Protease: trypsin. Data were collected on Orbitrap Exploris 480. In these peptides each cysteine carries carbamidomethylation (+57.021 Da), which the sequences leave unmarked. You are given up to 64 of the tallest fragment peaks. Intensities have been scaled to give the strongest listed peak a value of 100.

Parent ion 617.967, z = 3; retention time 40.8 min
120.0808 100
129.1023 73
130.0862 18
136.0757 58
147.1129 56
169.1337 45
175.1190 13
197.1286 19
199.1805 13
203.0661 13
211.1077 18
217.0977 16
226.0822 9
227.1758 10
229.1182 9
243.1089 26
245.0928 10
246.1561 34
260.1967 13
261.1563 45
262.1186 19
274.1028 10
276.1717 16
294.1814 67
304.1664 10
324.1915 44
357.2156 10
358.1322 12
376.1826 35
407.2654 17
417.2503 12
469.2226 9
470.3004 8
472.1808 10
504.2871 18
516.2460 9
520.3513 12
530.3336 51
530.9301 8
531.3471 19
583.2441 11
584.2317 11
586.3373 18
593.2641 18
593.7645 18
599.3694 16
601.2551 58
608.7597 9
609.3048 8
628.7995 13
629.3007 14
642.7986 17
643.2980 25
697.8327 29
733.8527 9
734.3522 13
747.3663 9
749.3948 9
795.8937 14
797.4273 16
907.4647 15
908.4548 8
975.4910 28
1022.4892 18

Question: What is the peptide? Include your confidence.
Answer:
1) FNPVSGEVN[Deamidated]GTYPKDAR (0.98)

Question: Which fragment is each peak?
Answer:
  120.0808 immonium F
  136.0757 immonium Y
  246.1561 y2
  697.8327 y13^2+
  262.1186 b2
  586.3373 y5
  1022.4892 y9
  907.4647 y8
  795.8937 y15^2+
  175.1190 y1
  245.0928 b2-NH3
  274.1028 int(SGE)
  747.3663 y14^2+
  749.3948 y6
  530.9301 y15^3+